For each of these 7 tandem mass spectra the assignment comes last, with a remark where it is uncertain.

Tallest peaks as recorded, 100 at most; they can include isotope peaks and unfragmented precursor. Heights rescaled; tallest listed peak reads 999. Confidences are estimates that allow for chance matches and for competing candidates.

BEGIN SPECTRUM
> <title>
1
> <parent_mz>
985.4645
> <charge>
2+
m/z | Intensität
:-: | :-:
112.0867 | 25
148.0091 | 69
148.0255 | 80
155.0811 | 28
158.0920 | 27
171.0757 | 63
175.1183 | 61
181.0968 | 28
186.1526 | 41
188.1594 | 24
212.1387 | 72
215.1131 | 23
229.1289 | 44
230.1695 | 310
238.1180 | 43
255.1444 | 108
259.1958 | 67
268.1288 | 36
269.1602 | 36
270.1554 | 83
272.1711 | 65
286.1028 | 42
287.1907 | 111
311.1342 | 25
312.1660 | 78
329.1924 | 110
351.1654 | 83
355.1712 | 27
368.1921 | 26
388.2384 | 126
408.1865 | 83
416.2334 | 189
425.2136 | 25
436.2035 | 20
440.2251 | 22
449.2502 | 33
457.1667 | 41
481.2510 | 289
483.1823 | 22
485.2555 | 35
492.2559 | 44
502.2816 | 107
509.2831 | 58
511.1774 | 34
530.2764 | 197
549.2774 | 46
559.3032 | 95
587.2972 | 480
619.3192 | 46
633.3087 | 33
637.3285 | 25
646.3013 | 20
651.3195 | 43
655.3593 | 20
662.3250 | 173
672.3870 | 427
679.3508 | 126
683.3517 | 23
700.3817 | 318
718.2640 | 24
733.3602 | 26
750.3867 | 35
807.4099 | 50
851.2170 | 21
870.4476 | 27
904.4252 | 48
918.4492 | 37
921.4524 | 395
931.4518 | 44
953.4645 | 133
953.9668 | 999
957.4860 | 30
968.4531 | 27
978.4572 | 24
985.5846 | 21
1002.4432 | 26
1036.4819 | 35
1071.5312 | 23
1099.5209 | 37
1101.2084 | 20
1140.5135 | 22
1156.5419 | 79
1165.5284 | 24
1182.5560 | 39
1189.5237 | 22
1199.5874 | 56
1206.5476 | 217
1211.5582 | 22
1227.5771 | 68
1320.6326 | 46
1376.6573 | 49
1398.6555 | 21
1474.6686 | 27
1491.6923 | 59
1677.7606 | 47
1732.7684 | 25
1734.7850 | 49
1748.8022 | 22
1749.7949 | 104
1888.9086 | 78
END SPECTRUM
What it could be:
* [TMT6plex]-GENGLP[Oxidation]GDNGAP[Oxidation]GPM[Oxidation]GPR | 0.35
* [TMT6plex]-GENGLP[Oxidation]GDNGAP[Oxidation]GP[Oxidation]MGPR | 0.30
* [TMT6plex]-GENGLP[Oxidation]GDNGAPGP[Oxidation]M[Oxidation]GPR | 0.10
Marked peaks, taking the likeliest candidate:
- 175.12: y1
- 272.17: y2
- 329.19: y3
- 436.20: y9^2
- 287.19: b1
- 416.23: b2
- 530.28: b3
- 587.30: b4
- 700.38: b5
- 870.45: b7
- 1099.52: b9
- 1156.54: b10
- 1227.58: b11
- 158.09: y1-17
- 255.14: y2-17
- 312.17: y3-17
- 509.28: y5-64
- 679.35: y7-64
- 750.39: y8-64
- 807.41: y9-64
- 921.45: y10-64
- 1036.48: y11-64
- 1206.55: y13-64
- 1376.66: y15-64
- 683.35: b5-17
- 968.45: b8-17
- 259.20: a1
- 388.24: a2
- 502.28: a3
- 559.30: a4
- 672.39: a5
- 1071.53: a9
- 1199.59: a11
- 953.46: p-64^2
- 268.13: P[Oxidation]GP internal
- 286.10: P[Oxidation]GD internal
- 457.17: P[Oxidation]GDNG internal
- 112.09: R-17 immonium
- 230.17: whole tag

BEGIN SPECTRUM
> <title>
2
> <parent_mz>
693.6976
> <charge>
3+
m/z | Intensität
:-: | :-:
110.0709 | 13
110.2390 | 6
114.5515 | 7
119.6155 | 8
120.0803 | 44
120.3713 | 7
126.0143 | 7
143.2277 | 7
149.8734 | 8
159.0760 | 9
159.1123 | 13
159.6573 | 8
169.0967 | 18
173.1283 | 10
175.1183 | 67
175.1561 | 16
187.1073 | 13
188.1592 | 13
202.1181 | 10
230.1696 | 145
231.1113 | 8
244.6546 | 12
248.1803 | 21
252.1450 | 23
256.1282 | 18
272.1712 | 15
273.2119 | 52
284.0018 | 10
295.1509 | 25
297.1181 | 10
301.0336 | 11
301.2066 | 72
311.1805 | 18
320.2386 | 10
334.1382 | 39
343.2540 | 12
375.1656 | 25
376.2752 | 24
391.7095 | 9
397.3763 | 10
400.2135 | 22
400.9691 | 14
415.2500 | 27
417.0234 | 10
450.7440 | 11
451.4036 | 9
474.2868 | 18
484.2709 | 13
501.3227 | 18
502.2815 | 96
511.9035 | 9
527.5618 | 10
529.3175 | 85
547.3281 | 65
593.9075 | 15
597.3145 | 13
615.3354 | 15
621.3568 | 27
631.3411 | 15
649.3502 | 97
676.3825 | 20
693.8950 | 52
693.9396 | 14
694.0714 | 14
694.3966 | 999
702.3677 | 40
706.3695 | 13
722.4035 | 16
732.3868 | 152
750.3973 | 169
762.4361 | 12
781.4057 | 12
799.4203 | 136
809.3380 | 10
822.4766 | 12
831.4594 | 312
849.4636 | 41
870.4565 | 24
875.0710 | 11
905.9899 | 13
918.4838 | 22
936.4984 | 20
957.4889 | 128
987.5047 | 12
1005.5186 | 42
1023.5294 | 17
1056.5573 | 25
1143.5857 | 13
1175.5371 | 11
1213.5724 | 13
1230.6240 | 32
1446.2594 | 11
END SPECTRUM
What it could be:
* [TMT6plex]-ANSFTVSSVSAPSW[Trp->Kynurenin]LHR | 0.85
Bond coverage: 14 of 16
Taxon: Mus musculus
Marked peaks:
- 175.12: y1
- 615.34: y4
- 702.37: y5
- 799.42: y6
- 400.21: y6^2
- 870.46: y7
- 957.49: y8
- 1056.56: y9
- 1143.59: y10
- 1230.62: y11
- 301.21: b1
- 415.25: b2
- 502.28: b3
- 649.35: b4
- 750.40: b5
- 849.46: b6
- 936.50: b7
- 1023.53: b8
- 295.15: y2-17
- 781.41: y6-18
- 484.27: b3-18
- 631.34: b4-18
- 732.39: b5-18
- 831.46: b6-18
- 918.48: b7-18
- 1005.52: b8-18
- 273.21: a1
- 474.29: a3
- 621.36: a4
- 722.40: a5
- 159.08: SA internal
- 159.11: VS-28 internal
- 169.10: AP internal
- 187.11: VS internal
- 256.13: SAP internal
- 375.17: PSW[Trp->Kynurenin] internal
- 110.07: H immonium
- 120.08: F immonium
- 230.17: whole tag

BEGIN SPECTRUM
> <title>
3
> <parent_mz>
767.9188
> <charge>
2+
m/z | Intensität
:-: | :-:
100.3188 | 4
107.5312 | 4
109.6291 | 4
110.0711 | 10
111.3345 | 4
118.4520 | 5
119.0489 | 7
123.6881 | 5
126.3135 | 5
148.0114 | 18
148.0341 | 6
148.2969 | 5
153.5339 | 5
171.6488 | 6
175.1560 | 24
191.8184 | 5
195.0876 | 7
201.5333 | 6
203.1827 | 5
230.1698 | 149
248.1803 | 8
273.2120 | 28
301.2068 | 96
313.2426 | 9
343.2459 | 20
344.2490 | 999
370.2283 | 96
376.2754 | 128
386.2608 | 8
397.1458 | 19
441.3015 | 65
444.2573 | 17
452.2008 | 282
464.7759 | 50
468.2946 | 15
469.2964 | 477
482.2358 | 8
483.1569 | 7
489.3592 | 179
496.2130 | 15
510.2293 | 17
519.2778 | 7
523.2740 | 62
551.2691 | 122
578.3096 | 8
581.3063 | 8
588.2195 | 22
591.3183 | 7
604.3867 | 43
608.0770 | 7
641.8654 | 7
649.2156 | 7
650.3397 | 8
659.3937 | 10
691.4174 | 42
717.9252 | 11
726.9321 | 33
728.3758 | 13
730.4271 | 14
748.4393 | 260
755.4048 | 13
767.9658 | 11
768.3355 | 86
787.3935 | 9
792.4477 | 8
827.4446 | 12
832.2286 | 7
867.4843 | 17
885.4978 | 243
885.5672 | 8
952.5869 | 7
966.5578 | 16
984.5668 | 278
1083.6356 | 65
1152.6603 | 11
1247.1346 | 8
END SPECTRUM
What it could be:
* [TMT6plex]-AC[Trioxidation]VVHGSDLK[TMT6plex] | 0.90
Bond coverage: 9 of 9
Marked peaks:
- 376.28: y1
- 489.36: y2
- 604.39: y3
- 691.42: y4
- 748.44: y5
- 885.50: y6
- 984.57: y7
- 1083.64: y8
- 301.21: b1
- 452.20: b2
- 551.27: b3
- 650.34: b4
- 787.39: b5
- 730.43: y5-18
- 867.48: y6-18
- 966.56: y7-18
- 273.21: a1
- 523.27: a3
- 195.09: HG internal
- 397.15: HGSD internal
- 110.07: H immonium
- 230.17: whole tag

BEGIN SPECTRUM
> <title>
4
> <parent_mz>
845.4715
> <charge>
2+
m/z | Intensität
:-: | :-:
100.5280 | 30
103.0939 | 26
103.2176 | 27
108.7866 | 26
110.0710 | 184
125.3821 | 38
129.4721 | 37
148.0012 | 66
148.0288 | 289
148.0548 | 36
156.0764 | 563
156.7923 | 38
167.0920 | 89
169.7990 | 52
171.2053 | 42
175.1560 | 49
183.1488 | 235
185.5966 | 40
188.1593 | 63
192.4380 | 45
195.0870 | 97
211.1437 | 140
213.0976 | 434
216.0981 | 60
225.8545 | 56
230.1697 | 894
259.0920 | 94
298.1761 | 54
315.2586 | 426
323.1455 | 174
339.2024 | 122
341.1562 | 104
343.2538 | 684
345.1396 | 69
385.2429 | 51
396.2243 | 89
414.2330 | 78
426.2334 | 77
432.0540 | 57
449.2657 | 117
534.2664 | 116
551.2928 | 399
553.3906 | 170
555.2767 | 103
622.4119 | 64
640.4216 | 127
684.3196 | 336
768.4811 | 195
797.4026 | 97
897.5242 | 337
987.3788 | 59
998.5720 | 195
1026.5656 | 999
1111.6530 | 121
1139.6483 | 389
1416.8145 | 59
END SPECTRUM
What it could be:
* [TMT6plex]-IPLSQEEIPLQGH | 0.99
Bond coverage: 10 of 12
Taxon: Mus musculus
Marked peaks:
- 156.08: y1
- 213.10: y2
- 341.16: y3
- 551.29: y5
- 343.25: b1
- 553.39: b3
- 640.42: b4
- 768.48: b5
- 897.52: b6
- 1026.57: b7
- 1139.65: b8
- 195.09: y2-18
- 323.15: y3-18
- 534.27: y5-17
- 622.41: b4-18
- 315.26: a1
- 998.57: a7
- 1111.65: a8
- 183.15: PL-28 internal
- 211.14: PL internal
- 216.10: SQ internal
- 259.09: EE internal
- 298.18: PLS internal
- 339.20: PLQ internal
- 345.14: SQE internal
- 396.22: PLQG internal
- 426.23: PLSQ internal
- 555.28: PLSQE internal
- 684.32: PLSQEE internal
- 110.07: H immonium
- 230.17: whole tag

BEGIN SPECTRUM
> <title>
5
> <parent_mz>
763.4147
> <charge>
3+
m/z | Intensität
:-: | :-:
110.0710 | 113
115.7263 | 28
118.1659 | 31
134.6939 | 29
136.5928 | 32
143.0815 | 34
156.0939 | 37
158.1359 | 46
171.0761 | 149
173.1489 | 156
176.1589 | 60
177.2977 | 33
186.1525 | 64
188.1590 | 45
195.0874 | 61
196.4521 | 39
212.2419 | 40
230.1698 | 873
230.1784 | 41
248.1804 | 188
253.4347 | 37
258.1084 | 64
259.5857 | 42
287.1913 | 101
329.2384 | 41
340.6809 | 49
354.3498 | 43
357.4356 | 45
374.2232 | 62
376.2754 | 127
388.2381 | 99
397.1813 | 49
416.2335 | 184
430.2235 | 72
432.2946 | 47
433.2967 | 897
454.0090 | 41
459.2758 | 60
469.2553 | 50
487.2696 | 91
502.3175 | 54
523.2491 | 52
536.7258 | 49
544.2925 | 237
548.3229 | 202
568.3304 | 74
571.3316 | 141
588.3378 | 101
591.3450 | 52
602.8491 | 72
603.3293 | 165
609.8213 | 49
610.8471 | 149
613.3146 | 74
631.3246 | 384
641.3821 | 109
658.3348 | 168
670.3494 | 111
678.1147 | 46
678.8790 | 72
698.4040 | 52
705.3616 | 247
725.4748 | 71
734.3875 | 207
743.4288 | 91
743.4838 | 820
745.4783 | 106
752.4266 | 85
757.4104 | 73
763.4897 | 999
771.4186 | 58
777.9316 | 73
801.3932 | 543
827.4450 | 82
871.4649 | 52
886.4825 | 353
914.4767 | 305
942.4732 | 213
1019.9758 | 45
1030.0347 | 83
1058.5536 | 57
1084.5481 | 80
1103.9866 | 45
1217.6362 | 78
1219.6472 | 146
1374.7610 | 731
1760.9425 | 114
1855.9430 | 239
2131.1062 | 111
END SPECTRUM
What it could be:
* [TMT6plex]-GEAGSP[Oxidation]GIP[Oxidation]GP[Oxidation]K[TMT6plex]GEDGK[TMT6plex] | 0.75
Marked peaks:
- 376.28: y1
- 433.30: y2
- 548.32: y3
- 734.39: y5
- 602.85: y7^2
- 1374.76: y9
- 287.19: b1
- 416.23: b2
- 487.27: b3
- 544.29: b4
- 631.32: b5
- 801.39: b7
- 914.48: b8
- 1084.55: b10
- 777.93: b12^2
- 1855.94: b15
- 678.88: y9-18^2
- 469.26: b3-18
- 613.31: b5-18
- 388.24: a2
- 459.28: a3
- 603.33: a5
- 886.48: a8
- 757.41: p-18^3
- 143.08: P[Oxidation]G-28 internal
- 171.08: P[Oxidation]G internal
- 258.11: EAG internal
- 641.38: P[Oxidation]GP[Oxidation]K[TMT6plex] internal
- 698.40: P[Oxidation]GP[Oxidation]K[TMT6plex]G internal
- 827.45: P[Oxidation]GP[Oxidation]K[TMT6plex]GE internal
- 230.17: whole tag

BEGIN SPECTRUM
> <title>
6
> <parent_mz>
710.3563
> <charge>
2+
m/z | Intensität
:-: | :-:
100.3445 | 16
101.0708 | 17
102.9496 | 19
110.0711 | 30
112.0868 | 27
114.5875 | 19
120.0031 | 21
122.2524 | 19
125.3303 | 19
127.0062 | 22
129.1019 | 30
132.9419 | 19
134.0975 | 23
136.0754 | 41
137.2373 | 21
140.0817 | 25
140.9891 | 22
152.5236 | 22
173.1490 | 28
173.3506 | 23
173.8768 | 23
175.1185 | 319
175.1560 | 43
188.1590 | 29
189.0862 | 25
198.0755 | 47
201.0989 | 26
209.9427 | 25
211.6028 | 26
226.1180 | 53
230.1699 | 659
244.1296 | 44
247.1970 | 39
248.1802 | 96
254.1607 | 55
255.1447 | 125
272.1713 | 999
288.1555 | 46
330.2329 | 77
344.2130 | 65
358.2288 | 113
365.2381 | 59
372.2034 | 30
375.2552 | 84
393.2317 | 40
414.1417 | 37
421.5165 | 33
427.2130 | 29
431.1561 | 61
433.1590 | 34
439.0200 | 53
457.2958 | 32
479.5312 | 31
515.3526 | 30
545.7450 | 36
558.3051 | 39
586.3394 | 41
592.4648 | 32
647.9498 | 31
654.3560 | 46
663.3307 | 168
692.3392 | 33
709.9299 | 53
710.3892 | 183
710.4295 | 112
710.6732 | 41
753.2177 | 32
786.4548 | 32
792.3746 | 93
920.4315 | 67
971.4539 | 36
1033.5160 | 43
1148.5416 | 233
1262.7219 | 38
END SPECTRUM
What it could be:
* [TMT6plex]-QW[Trp->Kynurenin]DEQLDPR | 0.90
Bond coverage: 7 of 8
Taxon: Mus musculus
Marked peaks:
- 175.12: y1
- 272.17: y2
- 358.23: b1
- 663.33: b3
- 792.37: b4
- 920.43: b5
- 1033.52: b6
- 1148.54: b7
- 254.16: y2-18
- 255.14: y2-17
- 330.23: a1
- 101.07: Q immonium
- 112.09: R-17 immonium
- 230.17: whole tag

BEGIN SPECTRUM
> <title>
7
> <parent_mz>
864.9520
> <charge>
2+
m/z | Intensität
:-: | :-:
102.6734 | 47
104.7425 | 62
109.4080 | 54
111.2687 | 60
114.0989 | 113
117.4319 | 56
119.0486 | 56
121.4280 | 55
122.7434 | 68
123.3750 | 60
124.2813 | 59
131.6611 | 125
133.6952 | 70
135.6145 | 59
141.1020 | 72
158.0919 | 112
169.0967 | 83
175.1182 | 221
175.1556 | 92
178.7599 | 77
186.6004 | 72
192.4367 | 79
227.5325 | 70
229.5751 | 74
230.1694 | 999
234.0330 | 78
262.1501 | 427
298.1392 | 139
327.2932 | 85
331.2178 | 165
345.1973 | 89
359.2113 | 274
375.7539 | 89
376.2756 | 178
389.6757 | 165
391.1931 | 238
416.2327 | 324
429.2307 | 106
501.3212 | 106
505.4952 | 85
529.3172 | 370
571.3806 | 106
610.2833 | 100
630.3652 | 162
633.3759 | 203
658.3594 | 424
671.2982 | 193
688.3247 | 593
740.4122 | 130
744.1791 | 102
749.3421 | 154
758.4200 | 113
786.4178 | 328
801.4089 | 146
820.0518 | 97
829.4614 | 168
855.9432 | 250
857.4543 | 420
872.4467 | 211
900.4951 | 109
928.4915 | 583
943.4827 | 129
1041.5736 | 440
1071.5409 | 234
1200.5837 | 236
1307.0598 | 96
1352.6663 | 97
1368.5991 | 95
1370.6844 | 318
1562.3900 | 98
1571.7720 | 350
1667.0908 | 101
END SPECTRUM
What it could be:
* [TMT6plex]-EGLEQAALPAEESR | 0.99
Bond coverage: 11 of 13
Taxon: Mus musculus
Marked peaks:
- 175.12: y1
- 262.15: y2
- 391.19: y3
- 688.32: y6
- 801.41: y7
- 872.45: y8
- 943.48: y9
- 1071.54: y10
- 1200.58: y11
- 1370.68: y13
- 359.21: b1
- 416.23: b2
- 529.32: b3
- 658.36: b4
- 786.42: b5
- 857.45: b6
- 928.49: b7
- 1041.57: b8
- 158.09: y1-17
- 671.30: y6-17
- 1352.67: y13-18
- 331.22: a1
- 501.32: a3
- 630.37: a4
- 758.42: a5
- 829.46: a6
- 900.50: a7
- 855.94: p-18^2
- 141.10: PA-28 internal
- 169.10: PA internal
- 298.14: PAE internal
- 230.17: whole tag

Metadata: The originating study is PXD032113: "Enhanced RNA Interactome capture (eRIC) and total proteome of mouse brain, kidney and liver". The sample was prepared from Mus musculus. Protein cleavage by trypsin. Mass spectrometer used: Orbitrap Fusion Lumos.